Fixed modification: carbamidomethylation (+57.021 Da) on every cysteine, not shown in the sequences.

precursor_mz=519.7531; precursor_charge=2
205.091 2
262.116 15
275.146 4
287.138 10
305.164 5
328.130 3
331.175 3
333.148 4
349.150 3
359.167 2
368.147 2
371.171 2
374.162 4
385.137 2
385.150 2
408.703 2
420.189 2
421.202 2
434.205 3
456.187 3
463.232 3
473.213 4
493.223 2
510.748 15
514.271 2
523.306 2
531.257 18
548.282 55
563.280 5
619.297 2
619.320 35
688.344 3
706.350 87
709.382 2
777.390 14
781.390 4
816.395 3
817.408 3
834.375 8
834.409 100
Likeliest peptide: GFGASAPFER
Probability: 99%
Modified residues: none | Theoretical neutral mass: 1037.4930 Da | From protein: Transketolase (CCNA_03735, A0A0H3CFS6) | Position in protein: 626-635 | Protein's organism: Caulobacter vibrioides
Labelled peaks:
mz,ion
548.282,y(4)
619.320,y(5)
706.350,y(6)
777.390,y(7)
834.409,y(8)
262.116,b(3)
420.189,b(5)
287.138,y(2)-NH3
434.205,y(3)-NH3
531.257,y(4)-NH3
688.344,y(6)-H2O
816.395,y(8)-H2O
408.703,y(8)-H2O²⁺
473.213,b(6)-H2O
510.748,parent-H2O²⁺

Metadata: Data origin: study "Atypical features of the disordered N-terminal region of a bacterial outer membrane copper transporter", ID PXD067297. The sample originates from Caulobacter vibrioides NA1000. The sample was digested using trypsin. Which instrument? timsTOF Pro.